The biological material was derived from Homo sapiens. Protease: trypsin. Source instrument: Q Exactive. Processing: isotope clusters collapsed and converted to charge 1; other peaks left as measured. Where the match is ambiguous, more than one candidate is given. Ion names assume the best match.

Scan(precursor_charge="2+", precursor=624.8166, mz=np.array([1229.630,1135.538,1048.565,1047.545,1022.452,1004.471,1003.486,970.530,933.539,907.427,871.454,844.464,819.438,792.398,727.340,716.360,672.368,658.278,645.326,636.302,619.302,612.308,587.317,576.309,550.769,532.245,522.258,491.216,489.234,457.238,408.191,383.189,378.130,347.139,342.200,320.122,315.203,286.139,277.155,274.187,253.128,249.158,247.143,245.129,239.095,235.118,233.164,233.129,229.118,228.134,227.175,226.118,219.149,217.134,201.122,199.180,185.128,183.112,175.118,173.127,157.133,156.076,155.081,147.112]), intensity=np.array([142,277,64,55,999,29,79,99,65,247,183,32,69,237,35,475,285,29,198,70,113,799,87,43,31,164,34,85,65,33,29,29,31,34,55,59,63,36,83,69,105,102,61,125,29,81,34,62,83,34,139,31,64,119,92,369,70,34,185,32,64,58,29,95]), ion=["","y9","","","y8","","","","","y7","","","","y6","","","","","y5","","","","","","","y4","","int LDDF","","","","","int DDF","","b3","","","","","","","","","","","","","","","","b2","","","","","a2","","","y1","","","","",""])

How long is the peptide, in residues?
It has 10 residues.

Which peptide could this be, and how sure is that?
ILDDFIQNDR 0.99

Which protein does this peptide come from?
ATP-dependent RNA helicase A (DHX9, Q08211), residues 425 to 434.

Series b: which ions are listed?
b2 and b3.

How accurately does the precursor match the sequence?
With a calculated m/z of 624.8146, the error comes to +3.2 ppm.